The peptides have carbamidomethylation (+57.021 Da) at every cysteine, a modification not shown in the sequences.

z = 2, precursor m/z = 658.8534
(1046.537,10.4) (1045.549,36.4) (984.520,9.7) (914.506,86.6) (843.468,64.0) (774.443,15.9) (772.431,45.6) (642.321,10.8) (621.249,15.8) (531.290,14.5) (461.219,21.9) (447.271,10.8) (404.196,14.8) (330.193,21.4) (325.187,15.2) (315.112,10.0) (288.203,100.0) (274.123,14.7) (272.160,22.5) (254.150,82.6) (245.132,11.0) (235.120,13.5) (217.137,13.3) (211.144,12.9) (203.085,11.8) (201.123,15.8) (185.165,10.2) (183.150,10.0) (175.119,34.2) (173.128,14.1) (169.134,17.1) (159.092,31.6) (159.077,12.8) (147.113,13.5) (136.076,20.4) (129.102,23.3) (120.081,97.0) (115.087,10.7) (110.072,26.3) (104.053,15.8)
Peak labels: 175.119 = y1, 288.203 = y2, 531.290 = y4, 772.431 = y6, 843.468 = y7, 914.506 = y8, 1045.549 = y9, 159.077 = b2, 272.160 = b3, 642.321 = y5-NH3, 254.150 = b3-H2O, 173.128 = int. SL-CO, 201.123 = int. SL, 203.085 = int. MA, 217.137 = int. LM-CO, 245.132 = int. LM, 274.123 = int. MAA, 104.053 = imm. M
Leading candidate: ASLMAALQQDLR
Estimated confidence: 0.99
PTMs: none
Matched intensity: 58%
Bonds covered: 8 of 11
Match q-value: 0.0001
Observed mass: 1315.692 Da

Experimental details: Sampled organism(s): Neurospora crassa. The sample: strain: FGSC 2489; genotype: wild type; medium: Vogel's salts, pre-grown on 2% sucrose; treatment: D-galacturonic acid + L-rhamnose; dose: 1 mM each; time: 2 minute. Digestion enzyme: trypsin. Run on Q Exactive.